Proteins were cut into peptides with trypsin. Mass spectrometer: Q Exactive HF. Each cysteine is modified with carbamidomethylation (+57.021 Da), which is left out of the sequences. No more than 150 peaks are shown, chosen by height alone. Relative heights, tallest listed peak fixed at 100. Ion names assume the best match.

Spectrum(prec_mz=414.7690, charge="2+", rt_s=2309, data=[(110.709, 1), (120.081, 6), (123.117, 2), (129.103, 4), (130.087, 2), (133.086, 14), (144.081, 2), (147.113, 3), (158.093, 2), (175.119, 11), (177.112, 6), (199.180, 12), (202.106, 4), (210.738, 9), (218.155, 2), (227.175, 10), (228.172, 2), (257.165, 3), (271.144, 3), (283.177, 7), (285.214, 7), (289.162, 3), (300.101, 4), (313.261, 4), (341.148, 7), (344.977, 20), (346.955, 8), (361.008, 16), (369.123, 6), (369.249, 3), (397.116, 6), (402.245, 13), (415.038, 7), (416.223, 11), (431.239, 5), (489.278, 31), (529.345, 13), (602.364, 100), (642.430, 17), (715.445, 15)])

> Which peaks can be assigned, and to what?
m/z 175.12: y(1)
m/z 289.16: y(3)
m/z 402.25: y(4)
m/z 489.28: y(5)
m/z 602.36: y(6)
m/z 715.45: y(7)
m/z 227.18: b(2)
m/z 158.09: y(1)-NH3
m/z 199.18: a(2)

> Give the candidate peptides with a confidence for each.
LLLSLGGR
Conf.: 99%

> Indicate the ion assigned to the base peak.
m/z 602.364 represents y(6), namely the last 6 residues (LSLGGR), charge 1+.